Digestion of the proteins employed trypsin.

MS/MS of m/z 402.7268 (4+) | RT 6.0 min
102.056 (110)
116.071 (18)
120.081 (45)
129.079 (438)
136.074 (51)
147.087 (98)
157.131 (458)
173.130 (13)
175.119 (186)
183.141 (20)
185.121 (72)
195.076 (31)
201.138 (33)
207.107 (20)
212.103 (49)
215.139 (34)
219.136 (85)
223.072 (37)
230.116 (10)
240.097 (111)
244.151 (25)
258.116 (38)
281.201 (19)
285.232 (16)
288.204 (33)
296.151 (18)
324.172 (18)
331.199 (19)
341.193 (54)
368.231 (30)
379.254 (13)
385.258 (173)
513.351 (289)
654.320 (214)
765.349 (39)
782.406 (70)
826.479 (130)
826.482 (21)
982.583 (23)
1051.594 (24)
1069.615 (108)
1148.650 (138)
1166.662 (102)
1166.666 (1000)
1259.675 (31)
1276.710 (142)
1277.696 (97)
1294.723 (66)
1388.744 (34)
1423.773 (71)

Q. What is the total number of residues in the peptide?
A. Its length is 14 residues.

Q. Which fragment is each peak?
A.
102.056 imm E
157.131 a2
175.119 y1
288.204 y2
341.193 int(PSR)
368.231 y3-17
385.258 y3
513.351 y4
654.320 int(PSRPTD)
826.479 y7
982.583 y8
1051.594 y9-18
1069.615 y9
1148.650 y10-18
1166.666 y10
1276.710 y11-18
1277.696 y11-17
1294.723 y11
1423.773 y12

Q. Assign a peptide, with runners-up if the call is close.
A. AIEQPSRPTDKPLR
Confidence in the match: confident, 99%
Next best: n/a

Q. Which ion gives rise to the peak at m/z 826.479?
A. mz=826.479; ion=y7; description=the last 7 residues (PTDKPLR), charge 1+